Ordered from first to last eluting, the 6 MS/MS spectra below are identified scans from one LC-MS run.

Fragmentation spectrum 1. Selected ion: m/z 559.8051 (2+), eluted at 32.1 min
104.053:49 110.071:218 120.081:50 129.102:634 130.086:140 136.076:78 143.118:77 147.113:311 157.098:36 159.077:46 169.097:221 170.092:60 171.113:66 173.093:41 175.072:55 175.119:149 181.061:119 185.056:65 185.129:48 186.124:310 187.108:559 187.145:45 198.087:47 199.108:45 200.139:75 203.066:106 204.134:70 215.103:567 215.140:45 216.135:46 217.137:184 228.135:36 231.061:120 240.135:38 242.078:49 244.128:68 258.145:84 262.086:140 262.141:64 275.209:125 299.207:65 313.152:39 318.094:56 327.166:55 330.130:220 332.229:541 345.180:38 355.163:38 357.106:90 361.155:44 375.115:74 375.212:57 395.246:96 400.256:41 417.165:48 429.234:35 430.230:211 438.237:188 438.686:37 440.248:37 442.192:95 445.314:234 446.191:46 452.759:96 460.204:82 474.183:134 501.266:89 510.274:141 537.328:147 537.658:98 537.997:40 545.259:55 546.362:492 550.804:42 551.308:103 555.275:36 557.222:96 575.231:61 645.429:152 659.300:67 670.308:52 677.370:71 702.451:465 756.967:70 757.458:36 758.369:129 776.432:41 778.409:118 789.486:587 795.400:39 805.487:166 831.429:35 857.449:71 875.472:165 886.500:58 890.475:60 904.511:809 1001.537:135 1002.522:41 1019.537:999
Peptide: VDDSGVTIGKK [99%]
Modifications: none
Precursor neutral mass: 1117.596 Da
Fragment annotation: y1 at 147.11, y2 at 275.21, y3 at 332.23, y4 at 445.31, y5 at 546.36, y6 at 645.43, y7 at 702.45, y8 at 789.49, y8^2+ at 395.25, y9 at 904.51, y9^2+ at 452.76, y10 at 1019.54, y10^2+ at 510.27, b2 at 215.10, b3 at 330.13, b4 at 417.17, b5 at 474.18, y1-H2O at 129.10, y1-NH3 at 130.09, y9-H2O at 886.50, y10-H2O^2+ at 501.27, a2 at 187.11, a5 at 446.19, precursor-H2O^2+ at 550.80, int IG-CO at 143.12, int GV at 157.10, int IG at 171.11, int DS-CO at 175.07, int DS-H2O at 185.06, int GK at 186.12, int TI-CO at 187.15, int DS at 203.07, int TI at 215.14, int DD at 231.06, int GVT-H2O at 240.14, int SGV at 244.13, int GVT at 258.15, int IGK at 299.21, int DDS at 318.09, int SGVT at 345.18, int DDSG at 375.12, int TIGK at 400.26

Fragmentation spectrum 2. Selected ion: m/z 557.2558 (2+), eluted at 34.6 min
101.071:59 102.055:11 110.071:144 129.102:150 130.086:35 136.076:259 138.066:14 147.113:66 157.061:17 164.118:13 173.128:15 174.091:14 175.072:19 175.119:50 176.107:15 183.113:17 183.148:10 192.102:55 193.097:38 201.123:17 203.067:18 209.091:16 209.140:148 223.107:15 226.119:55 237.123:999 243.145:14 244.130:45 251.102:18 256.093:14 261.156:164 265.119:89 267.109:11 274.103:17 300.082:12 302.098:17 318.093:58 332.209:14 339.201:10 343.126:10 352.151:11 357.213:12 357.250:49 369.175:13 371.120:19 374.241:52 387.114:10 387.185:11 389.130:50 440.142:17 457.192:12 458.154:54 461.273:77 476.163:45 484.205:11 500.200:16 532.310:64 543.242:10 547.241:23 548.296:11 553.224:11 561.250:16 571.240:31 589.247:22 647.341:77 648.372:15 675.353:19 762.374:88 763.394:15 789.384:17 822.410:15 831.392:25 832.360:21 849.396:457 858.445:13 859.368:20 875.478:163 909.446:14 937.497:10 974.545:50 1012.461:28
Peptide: TYSDDASLNK [99%]
Modifications: none
Precursor neutral mass: 1112.497 Da
Fragment annotation: y1 at 147.11, y2 at 261.16, y3 at 374.24, y4 at 461.27, y5 at 532.31, y6 at 647.34, y8 at 849.40, y9 at 1012.46, b2 at 265.12, b3 at 352.15, y1-H2O at 129.10, y1-NH3 at 130.09, y2-H2O at 243.15, y2-NH3 at 244.13, y3-NH3 at 357.21, y8-H2O at 831.39, a2 at 237.12, int SL-CO at 173.13, int SD-CO at 175.07, int SL-H2O at 183.11, int SL at 201.12, int SD at 203.07, int YS-CO at 223.11, int YS at 251.10, int DAS-H2O at 256.09, int DAS at 274.10, int SDD-H2O at 300.08, int DDA at 302.10, int SDD at 318.09, int DASL at 387.19, int SDDA at 389.13, immonium Y at 136.08

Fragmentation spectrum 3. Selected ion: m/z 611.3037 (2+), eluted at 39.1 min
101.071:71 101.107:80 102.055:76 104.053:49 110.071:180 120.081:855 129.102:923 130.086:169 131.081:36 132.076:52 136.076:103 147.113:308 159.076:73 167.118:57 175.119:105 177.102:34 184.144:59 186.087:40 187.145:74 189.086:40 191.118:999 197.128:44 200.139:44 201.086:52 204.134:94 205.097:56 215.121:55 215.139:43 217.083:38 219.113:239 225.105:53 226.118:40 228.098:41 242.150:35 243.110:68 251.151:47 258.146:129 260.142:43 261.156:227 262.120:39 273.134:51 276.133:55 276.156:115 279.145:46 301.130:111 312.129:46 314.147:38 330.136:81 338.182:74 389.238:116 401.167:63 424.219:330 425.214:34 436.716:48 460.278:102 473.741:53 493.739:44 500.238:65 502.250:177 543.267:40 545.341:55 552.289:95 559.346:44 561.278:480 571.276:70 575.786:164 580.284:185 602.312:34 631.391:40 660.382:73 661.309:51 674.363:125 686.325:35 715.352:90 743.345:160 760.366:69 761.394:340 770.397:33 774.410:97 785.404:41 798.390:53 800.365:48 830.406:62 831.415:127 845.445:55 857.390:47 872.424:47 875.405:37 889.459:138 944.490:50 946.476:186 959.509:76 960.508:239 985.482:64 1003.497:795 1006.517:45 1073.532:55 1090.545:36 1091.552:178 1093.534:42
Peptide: AFGGQSIHYGGK [99%]
Modifications: none
Precursor neutral mass: 1220.593 Da
Fragment annotation: y1 at 147.11, y2 at 204.13, y3 at 261.16, y4 at 424.22, y5 at 561.28, y6 at 674.36, y7 at 761.39, y8 at 889.46, y9 at 946.48, y9^2+ at 473.74, y10 at 1003.50, y10^2+ at 502.25, y11^2+ at 575.79, b2 at 219.11, b3 at 276.13, b8 at 798.39, y1-H2O at 129.10, y1-NH3 at 130.09, y8-NH3 at 872.42, y8-NH3^2+ at 436.72, y10-H2O at 985.48, y10-NH3^2+ at 493.74, a2 at 191.12, a8 at 770.40, int FG-CO at 177.10, int GQ at 186.09, int FG at 205.10, int GGQ at 243.11, int IH at 251.15, int FGG at 262.12, int HY-CO at 273.13, int HY at 301.13, int SIH at 338.18, immonium Q at 101.07, immonium K at 101.11, immonium H at 110.07, immonium F at 120.08, immonium Y at 136.08

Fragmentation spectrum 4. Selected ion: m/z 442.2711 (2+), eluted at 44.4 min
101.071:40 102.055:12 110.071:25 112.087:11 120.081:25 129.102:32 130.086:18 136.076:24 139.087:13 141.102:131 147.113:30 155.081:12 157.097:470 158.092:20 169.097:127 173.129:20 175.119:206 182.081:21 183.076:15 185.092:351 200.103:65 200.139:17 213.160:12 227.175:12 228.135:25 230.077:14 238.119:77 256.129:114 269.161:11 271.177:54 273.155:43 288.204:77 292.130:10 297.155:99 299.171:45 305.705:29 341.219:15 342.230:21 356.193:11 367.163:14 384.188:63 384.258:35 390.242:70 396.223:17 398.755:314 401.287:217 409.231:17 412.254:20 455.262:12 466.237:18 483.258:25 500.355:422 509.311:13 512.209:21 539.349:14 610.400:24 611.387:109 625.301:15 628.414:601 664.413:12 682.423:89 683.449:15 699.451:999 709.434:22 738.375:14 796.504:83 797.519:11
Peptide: SPAQVLIR [99%]
Modifications: none
Precursor neutral mass: 882.528 Da
Fragment annotation: y1 at 175.12, y2 at 288.20, y3 at 401.29, y4 at 500.36, y5 at 628.41, y6 at 699.45, y7 at 796.50, y7^2+ at 398.76, b2 at 185.09, b3 at 256.13, b4 at 384.19, b5 at 483.26, y1-NH3 at 158.09, y2-NH3 at 271.18, y3-NH3 at 384.26, y5-NH3 at 611.39, y6-NH3 at 682.42, y7-NH3^2+ at 390.24, b3-H2O at 238.12, b4-NH3 at 367.16, a2 at 157.10, a3 at 228.14, a4 at 356.19, a5 at 455.26, int PA-CO at 141.10, int PA at 169.10, int AQ at 200.10, int VL at 213.16, int LI at 227.18, int PAQ at 297.16, int AQV at 299.17, int QVL at 341.22, int PAQV at 396.22, int AQVL at 412.25, int PAQVL at 509.31, immonium Q at 101.07, immonium R-NH3 at 112.09

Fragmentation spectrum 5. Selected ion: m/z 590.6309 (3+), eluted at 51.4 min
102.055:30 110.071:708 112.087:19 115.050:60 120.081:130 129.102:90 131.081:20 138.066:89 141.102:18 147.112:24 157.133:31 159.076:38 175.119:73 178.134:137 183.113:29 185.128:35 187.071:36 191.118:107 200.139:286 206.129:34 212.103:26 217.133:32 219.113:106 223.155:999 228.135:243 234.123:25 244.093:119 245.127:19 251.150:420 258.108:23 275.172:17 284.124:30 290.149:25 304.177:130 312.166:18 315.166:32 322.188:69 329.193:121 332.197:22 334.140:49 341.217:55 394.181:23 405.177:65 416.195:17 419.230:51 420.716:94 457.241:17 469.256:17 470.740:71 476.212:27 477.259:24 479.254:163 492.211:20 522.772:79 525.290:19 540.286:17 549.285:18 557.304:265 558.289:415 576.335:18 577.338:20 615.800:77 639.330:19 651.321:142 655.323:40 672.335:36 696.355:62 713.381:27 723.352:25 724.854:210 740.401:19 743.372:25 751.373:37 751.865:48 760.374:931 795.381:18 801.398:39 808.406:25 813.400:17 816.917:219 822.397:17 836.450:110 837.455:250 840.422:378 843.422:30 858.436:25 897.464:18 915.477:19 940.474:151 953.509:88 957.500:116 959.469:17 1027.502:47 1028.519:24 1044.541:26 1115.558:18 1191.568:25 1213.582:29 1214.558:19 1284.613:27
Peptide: HIAFADASPFGNGRPGR [99%]
Modifications: none
Precursor neutral mass: 1768.871 Da
Fragment annotation: y1 at 175.12, y3 at 329.19, y7 at 713.38, y9 at 957.50, y9^2+ at 479.25, y10 at 1044.54, y10^2+ at 522.77, y11^2+ at 558.29, y12^2+ at 615.80, y13^2+ at 651.32, y14^2+ at 724.85, y15^2+ at 760.37, y16^2+ at 816.92, b2 at 251.15, b3 at 322.19, b4 at 469.26, b6 at 655.32, y3-NH3 at 312.17, y5-NH3 at 525.29, y6-NH3 at 639.33, y7-NH3 at 696.36, y8-NH3 at 843.42, y9-NH3 at 940.47, y9-NH3^2+ at 470.74, y10-NH3 at 1027.50, y11-H2O^2+ at 549.29, y12-NH3 at 1213.58, y13-NH3 at 1284.61, y15-H2O^2+ at 751.37, y15-NH3^2+ at 751.87, y16-NH3^2+ at 808.41, b3-H2O at 304.18, b8-H2O at 795.38, a2 at 223.16, int AS-CO at 131.08, int IA-CO at 157.13, int AS at 159.08, int IA at 185.13, int AD at 187.07, int AF-CO at 191.12, int PF-CO at 217.13, int AF at 219.11, int PF at 245.13, int ADA at 258.11, int AFA at 290.15, int IAF at 332.20, int FAD at 334.14, int AFAD at 405.18, int PFGN at 416.20, immonium H at 110.07, immonium R-NH3 at 112.09, immonium F at 120.08

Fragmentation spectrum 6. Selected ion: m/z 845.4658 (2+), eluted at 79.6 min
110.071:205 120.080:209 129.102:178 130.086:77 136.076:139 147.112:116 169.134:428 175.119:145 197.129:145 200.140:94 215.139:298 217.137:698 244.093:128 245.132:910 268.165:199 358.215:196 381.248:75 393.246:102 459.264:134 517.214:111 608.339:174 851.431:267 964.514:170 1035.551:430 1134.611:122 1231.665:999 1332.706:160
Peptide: LMLTPVAINEGASFVK [99%]
Modifications: none
Precursor neutral mass: 1688.917 Da
Fragment annotation: y1 at 147.11, y3 at 393.25, y6 at 608.34, y8 at 851.43, y9 at 964.51, y10 at 1035.55, y11 at 1134.61, y12 at 1231.67, y13 at 1332.71, b2 at 245.13, b3 at 358.22, b4 at 459.26, y1-H2O at 129.10, y1-NH3 at 130.09, a2 at 217.14, int PV-CO at 169.13, int PV at 197.13, int LT at 215.14, int NE at 244.09, int PVA at 268.17, int PVAI at 381.25, immonium F at 120.08

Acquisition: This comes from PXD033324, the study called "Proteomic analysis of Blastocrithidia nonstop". Recorded for this sample: organism: Blastocrithidia nonstop; strain: p57; material: cells; extract: tryptic peptides (FASP). The sample was digested using trypsin. Note that the data were acquired on LTQ Orbitrap Elite with HCD fragmentation.